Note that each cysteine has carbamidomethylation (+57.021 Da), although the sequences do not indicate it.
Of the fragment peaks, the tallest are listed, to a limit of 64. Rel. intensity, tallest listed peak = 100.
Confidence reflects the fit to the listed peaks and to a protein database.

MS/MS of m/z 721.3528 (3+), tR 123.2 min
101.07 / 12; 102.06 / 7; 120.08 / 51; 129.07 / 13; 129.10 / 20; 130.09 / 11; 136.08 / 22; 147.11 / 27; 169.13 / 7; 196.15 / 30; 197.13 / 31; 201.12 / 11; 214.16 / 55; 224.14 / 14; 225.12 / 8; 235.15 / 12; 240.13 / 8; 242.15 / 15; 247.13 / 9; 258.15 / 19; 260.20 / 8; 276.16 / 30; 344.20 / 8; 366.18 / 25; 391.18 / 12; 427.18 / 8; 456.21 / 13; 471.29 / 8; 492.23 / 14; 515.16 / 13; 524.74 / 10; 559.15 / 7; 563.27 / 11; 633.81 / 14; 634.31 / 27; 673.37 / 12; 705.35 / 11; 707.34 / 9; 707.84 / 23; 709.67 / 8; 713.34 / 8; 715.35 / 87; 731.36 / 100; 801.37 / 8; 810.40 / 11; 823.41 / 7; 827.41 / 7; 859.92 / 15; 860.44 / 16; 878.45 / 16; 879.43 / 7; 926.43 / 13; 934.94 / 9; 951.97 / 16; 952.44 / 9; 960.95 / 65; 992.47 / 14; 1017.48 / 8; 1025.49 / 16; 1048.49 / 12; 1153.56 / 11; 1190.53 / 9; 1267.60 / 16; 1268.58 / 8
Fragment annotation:
- y1, 147.11
- y2, 276.16
- y3, 391.18
- y4, 492.23
- y5, 563.27
- y6, 634.31
- y7, 731.36
- y7^2, 366.18
- y9, 992.47
- y14^2, 810.40
- y15^2, 859.92
- y17^2, 960.95
- y18^2, 1017.48
- b2, 242.15
- y1-H2O, 129.10
- y1-NH3, 130.09
- y2-H2O, 258.15
- y7-H2O, 713.34
- y14-H2O^2, 801.37
- y17-NH3^2, 952.44
- b2-H2O, 224.14
- b2-NH3, 225.12
- b4-NH3, 427.18
- b8-NH3, 926.43
- b9-NH3, 1025.49
- b10-NH3, 1153.56
- b11-NH3, 1267.60
- b11-H2O^2, 633.81
- b12-H2O^2, 707.34
- b12-NH3^2, 707.84
- b17-H2O^2, 934.94
- a1, 101.07
- a2, 214.16
- precursor-H2O^3, 715.35
- int IS, 201.12
- int PAA, 240.13
- int PAATD, 456.21
- E immonium, 102.06
- F immonium, 120.08
Proposed sequence: QISDVERDVQNFPAATDEK
Confidence in the match: 99%
Mods: none
Formula: C91H144N26O35
Monoisotopic mass: 2161.0287 Da
Error: +3.6 ppm
Intensity explained: 73%
Protein's organism: Homo sapiens

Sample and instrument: Source species: Homo sapiens. Sample details: material: colorectal tissue, microdissected cells (FFPE); clinical group: cancer. Protease: trypsin. The fragmentation method was HCD.